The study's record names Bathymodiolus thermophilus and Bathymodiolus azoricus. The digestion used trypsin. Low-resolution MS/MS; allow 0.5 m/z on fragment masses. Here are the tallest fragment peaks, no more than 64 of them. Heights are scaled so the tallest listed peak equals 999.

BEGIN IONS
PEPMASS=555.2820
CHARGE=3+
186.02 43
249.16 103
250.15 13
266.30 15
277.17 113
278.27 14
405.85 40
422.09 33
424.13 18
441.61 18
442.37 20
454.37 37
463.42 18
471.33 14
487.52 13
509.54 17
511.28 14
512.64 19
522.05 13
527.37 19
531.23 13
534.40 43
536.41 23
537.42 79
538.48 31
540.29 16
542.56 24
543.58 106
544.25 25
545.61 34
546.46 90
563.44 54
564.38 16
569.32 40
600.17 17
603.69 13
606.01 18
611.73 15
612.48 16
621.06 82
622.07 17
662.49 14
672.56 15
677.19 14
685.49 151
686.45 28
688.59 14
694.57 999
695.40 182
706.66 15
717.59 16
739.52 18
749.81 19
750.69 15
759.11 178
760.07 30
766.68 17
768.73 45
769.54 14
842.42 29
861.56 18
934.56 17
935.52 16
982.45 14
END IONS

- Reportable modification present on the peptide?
  Negative.

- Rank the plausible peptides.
  FEFDTVDKIDVAHK
Assignment confidence: very high

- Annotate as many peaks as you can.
  694.57 = y12^2; 759.11 = y13^2; 685.49 = y12-H2O^2; 277.17 = b2; 249.16 = a2; 621.06 = y11^2; 563.44 = y10^2; 405.85 = y7^2; 569.32 = y5; 454.37 = y4

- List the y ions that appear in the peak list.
  y4, y5, y7, y10, y11, y12 and y13.

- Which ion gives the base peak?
  The ion y12^2 gives the peak at m/z 694.57; it corresponds to the last 12 residues (FDTVDKIDVAHK), charge 2+.

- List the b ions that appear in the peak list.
  b2.